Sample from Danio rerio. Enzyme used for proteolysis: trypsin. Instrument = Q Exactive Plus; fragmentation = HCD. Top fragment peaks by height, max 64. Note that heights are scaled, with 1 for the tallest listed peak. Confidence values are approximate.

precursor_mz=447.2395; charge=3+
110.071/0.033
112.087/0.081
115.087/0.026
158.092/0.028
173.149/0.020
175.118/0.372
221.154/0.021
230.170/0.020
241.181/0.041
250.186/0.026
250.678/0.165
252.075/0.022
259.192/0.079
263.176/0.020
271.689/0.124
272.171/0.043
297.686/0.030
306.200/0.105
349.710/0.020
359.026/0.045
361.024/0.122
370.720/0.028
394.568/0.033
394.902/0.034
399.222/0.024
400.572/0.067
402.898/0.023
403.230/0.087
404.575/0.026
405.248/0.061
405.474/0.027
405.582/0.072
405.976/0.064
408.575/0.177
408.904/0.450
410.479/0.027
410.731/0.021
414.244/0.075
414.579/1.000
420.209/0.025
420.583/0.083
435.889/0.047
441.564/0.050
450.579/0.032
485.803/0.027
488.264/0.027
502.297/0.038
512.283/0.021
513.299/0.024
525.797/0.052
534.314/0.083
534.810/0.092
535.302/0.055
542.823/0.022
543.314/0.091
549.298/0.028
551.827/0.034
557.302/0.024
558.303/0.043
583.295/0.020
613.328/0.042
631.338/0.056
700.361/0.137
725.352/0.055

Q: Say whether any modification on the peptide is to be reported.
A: Yes; a TMT 6/10/11-plex tag on the N-terminus and phosphorylation on S3.

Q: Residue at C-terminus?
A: R = arginine.

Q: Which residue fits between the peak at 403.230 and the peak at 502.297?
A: Observed 99.067, residue mass 99.068, matched to valine (V).

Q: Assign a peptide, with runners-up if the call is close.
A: [+229.1629]-RRS[+79.9663]EVLDR [almost certain]

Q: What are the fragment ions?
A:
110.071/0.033 ?
112.087/0.081 R-NH3 immonium
115.087/0.026 ?
158.092/0.028 y1-NH3+
173.149/0.020 ?
175.118/0.372 y1+
221.154/0.021 ?
230.170/0.020 intact tag
241.181/0.041 ?
250.186/0.026 ?
250.678/0.165 ?
252.075/0.022 ?
259.192/0.079 ?
263.176/0.020 b2-NH3++
271.689/0.124 b2++
272.171/0.043 ?
297.686/0.030 ?
306.200/0.105 b3-H3PO4++
349.710/0.020 ?
359.026/0.045 ?
361.024/0.122 ?
370.720/0.028 b4-H3PO4++
394.568/0.033 ?
394.902/0.034 ?
399.222/0.024 ?
400.572/0.067 ?
402.898/0.023 ?
403.230/0.087 y3+
404.575/0.026 ?
405.248/0.061 ?
405.474/0.027 ?
405.582/0.072 ?
405.976/0.064 ?
408.575/0.177 ?
408.904/0.450 ?
410.479/0.027 ?
410.731/0.021 ?
414.244/0.075 ?
414.579/1.000 precursor-H3PO4+++
420.209/0.025 ?
420.583/0.083 ?
435.889/0.047 ?
441.564/0.050 precursor-NH3+++
450.579/0.032 ?
485.803/0.027 ?
488.264/0.027 ?
502.297/0.038 y4+
512.283/0.021 ?
513.299/0.024 ?
525.797/0.052 ?
534.314/0.083 b7-H3PO4++
534.810/0.092 ?
535.302/0.055 ?
542.823/0.022 ?
543.314/0.091 ?
549.298/0.028 ?
551.827/0.034 ?
557.302/0.024 ?
558.303/0.043 ?
583.295/0.020 b7++
613.328/0.042 y5-H2O+
631.338/0.056 y5+
700.361/0.137 y6-H3PO4+
725.352/0.055 ?

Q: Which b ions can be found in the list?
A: b2 and b7.